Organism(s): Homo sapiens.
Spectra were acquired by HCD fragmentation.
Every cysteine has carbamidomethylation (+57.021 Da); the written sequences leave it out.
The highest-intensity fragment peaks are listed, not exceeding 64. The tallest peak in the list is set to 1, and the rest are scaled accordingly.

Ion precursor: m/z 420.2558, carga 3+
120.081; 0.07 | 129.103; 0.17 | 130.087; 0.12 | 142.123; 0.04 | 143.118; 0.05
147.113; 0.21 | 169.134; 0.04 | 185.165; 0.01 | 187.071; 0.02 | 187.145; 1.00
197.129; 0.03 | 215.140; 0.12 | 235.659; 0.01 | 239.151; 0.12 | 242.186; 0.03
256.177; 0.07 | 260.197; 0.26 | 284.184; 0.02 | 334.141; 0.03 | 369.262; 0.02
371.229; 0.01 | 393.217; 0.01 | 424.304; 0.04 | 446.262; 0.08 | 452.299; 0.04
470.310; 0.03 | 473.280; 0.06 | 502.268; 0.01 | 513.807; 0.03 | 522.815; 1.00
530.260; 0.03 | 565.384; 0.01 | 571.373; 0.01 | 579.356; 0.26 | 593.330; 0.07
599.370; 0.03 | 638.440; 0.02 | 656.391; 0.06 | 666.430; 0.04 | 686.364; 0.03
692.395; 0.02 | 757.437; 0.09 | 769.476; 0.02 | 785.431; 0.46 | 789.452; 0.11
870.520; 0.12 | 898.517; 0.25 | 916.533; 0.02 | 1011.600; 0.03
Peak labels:
- y9++, 522.815
- a2, 187.145
- y10++, 579.356
- y2, 260.197
- y1, 147.113
- y1-H2O, 129.103
- y1-NH3, 130.087
- b2, 215.140
- b8, 870.520
- y7, 789.452
- y4, 446.262
- y5, 593.330
- Imm-F, 120.081
- int VR, 256.177
- y8++, 473.280
- b4-H2O, 452.299
- b6, 666.430
- b2-H2O, 197.129
- b4, 470.310
- y2-H2O, 242.186
- int PVFGE, 530.260
- int FGE, 334.141
- y9-H2O++, 513.807
- a6, 638.440
- int GE, 187.071
- int LVR, 369.262
- b5++, 284.184
- y6, 692.395
- b4++, 235.659
- y3-H2O, 371.229
Putative IDs:
1. TLVRPVFGELK (99%)
Modified residues: none; Precursor mass error: +0.8 ppm; Share of listed intensity explained: 75%; Bonds covered: 10 of 10; Protein: Serine/threonine-protein kinase 25 (STK25, O00506); Position in protein: 360-370; Measured neutral mass: 1257.746 Da